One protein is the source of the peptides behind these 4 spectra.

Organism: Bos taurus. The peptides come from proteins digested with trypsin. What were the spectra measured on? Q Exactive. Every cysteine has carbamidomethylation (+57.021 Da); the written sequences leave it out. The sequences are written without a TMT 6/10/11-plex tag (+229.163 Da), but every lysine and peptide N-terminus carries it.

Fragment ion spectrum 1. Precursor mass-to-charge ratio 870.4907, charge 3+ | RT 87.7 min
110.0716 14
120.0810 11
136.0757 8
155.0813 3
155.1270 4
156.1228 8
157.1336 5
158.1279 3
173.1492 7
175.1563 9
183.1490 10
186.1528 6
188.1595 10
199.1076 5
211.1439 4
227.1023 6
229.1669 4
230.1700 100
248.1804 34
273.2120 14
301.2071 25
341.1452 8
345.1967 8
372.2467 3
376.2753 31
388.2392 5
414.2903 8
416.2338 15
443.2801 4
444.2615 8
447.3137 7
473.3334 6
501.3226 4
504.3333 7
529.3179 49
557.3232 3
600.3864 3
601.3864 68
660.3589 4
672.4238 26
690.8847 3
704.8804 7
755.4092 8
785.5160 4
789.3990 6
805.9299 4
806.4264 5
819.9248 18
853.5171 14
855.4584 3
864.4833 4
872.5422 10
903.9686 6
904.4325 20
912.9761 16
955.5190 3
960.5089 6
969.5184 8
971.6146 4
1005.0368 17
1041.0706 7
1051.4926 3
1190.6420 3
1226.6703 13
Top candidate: ALDMEDFKTEVSIAPGAK
Chance of being right: 99%
Fragment ions:
y1+ +K 376.2753
y2+ +A 447.3137
y3+ +G 504.3333
y4+ +P 601.3864
y5+ +A 672.4238
y7+ +SI 872.5422
y8+ +V 971.6146
y12++ 853.5171
y15++ +MED 1041.0706
b1+ +A 301.2071
b2+ +L 414.2903
b3+ +D 529.3179
b4+ +M 660.3589
b5+ +E 789.3990
b6+ +D 904.4325
b7+ +F 1051.4926
b8++ +K 704.8804
b9++ +T 755.4092
b10++ +E 819.9248
b12++ +VS 912.9761
b13++ +I 969.5184
b14++ +A 1005.0368
b12-H2O++ 903.9686
b13-H2O++ 960.5089
a1+ 273.2120
a3+ 501.3226
prec-H2O+++ 864.4833
internal PG 155.0813
Imm-F 120.0810
whole tag 230.1700

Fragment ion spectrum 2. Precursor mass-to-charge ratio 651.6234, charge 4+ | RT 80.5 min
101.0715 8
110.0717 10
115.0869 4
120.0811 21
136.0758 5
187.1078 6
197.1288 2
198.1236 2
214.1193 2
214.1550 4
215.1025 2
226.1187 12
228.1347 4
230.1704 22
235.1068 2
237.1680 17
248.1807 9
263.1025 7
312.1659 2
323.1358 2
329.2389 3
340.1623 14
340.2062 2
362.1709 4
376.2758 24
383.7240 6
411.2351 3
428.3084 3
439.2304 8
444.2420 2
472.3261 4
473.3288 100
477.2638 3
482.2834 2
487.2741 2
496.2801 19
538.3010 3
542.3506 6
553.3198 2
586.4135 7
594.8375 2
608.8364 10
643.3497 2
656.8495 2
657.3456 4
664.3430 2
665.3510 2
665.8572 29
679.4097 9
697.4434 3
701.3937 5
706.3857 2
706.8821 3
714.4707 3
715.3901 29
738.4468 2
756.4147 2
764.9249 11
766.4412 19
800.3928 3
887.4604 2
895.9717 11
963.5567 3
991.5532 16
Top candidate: VVNHSPQPQNVVFDVQIPK
Chance of being right: 99%
Fragment ions:
y1+ +K 376.2758
y2+ +P 473.3288
y2++ 237.1680
y3+ +I 586.4135
y4+ +Q 714.4707
b1+ +V 329.2389
b2+ +V 428.3084
b3+ +N 542.3506
b4+ +H 679.4097
b4++ 340.2062
b5+ +S 766.4412
b5++ 383.7240
b7+ +PQ 991.5532
b7++ 496.2801
b9++ +PQ 608.8364
b10++ +N 665.8572
b11++ +V 715.3901
b12++ +V 764.9249
b14++ +FD 895.9717
y4-NH3+ 697.4434
b7-H2O++ 487.2741
b10-H2O++ 656.8495
b10-NH3++ 657.3456
b11-H2O++ 706.3857
b11-NH3++ 706.8821
b12-NH3++ 756.4147
b14-NH3++ 887.4604
a5+ 738.4468
a7+ 963.5567
internal DV-CO 187.1078
internal PQ-CO 198.1236
internal VN 214.1193
internal DV 215.1025
internal PQ 226.1187
internal VQ 228.1347
internal FD-CO 235.1068
internal FD 263.1025
internal PQN 340.1623
internal VFD 362.1709
internal PQNV 439.2304
internal PQNVV 538.3010
internal PQPQNV 664.3430
Imm-Q 101.0715
Imm-H 110.0717
Imm-F 120.0811
whole tag 230.1704

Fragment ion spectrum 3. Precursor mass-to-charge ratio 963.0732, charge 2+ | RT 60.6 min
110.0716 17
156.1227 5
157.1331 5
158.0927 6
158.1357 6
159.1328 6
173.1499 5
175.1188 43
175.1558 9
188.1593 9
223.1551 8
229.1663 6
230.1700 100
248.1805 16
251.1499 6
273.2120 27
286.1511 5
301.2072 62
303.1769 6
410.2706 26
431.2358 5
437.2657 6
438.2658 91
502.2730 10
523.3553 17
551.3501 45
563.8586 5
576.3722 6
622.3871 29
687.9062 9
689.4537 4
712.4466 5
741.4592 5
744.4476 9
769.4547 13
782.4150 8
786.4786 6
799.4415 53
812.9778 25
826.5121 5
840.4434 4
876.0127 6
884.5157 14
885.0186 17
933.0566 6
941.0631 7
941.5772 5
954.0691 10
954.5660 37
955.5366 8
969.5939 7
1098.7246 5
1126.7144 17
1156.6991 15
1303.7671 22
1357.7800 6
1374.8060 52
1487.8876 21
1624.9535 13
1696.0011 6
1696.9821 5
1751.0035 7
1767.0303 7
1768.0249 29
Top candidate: AHIAFKPTVAQQR
Chance of being right: 99%
Fragment ions:
y1+ +R 175.1188
y2+ +Q 303.1769
y3+ +Q 431.2358
y4+ +A 502.2730
y7+ +PTV 799.4415
y8+ +K 1156.6991
y9+ +F 1303.7671
y10+ +A 1374.8060
y10++ 687.9062
y11+ +I 1487.8876
y11++ 744.4476
y12+ +H 1624.9535
y12++ 812.9778
b1+ +A 301.2072
b2+ +H 438.2658
b3+ +I 551.3501
b4+ +A 622.3871
b5+ +F 769.4547
b6+ +K 1126.7144
b6++ 563.8586
b9++ +PTV 712.4466
y1-NH3+ 158.0927
y2-NH3+ 286.1511
y7-NH3+ 782.4150
y10-NH3+ 1357.7800
a1+ 273.2120
a2+ 410.2706
a3+ 523.3553
a5+ 741.4592
a6+ 1098.7246
prec-H2O++ 954.0691
prec-NH3++ 954.5660
internal HI-CO 223.1551
internal HI 251.1499
internal AFK 576.3722
internal IAFK 689.4537
Imm-H 110.0716
whole tag 230.1700

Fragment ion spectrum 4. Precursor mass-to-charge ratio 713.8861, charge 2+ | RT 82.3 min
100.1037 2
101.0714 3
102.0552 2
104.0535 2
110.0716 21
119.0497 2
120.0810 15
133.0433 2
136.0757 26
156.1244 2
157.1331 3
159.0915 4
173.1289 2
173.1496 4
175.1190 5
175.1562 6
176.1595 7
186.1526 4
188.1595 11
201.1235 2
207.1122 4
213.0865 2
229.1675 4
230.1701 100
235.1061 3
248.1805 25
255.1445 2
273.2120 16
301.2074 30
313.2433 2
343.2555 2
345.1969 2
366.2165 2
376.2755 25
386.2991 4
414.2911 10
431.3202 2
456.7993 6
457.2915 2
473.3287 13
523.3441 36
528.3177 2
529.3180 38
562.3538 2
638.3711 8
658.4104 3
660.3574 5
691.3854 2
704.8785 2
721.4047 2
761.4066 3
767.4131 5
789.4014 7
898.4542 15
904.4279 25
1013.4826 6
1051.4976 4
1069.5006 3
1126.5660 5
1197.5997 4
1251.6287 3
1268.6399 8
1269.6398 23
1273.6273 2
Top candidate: ALDMEDFK
Chance of being right: 99%
Fragment ions:
y1+ +K 376.2755
y2+ +F 523.3441
y3+ +D 638.3711
y4+ +E 767.4131
y5+ +M 898.4542
y6+ +D 1013.4826
y7+ +L 1126.5660
b1+ +A 301.2074
b2+ +L 414.2911
b3+ +D 529.3180
b4+ +M 660.3574
b5+ +E 789.4014
b6+ +D 904.4279
b7+ +F 1051.4976
a1+ 273.2120
a2+ 386.2991
a5+ 761.4066
prec-H2O++ 704.8785
Imm-E 102.0552
Imm-M 104.0535
Imm-F 120.0810
whole tag 230.1701

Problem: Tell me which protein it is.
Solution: Inter-alpha-trypsin inhibitor heavy chain 2 (ITIH2, A0AAA9RW75).

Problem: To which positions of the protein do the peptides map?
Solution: VVNHSPQPQNVVFDVQIPK (167-185), ALDMEDFK (232-239), ALDMEDFKTEVSIAPGAK (232-249), AHIAFKPTVAQQR (320-332).

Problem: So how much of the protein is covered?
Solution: Coverage by residue: 50 of 1019 (5%).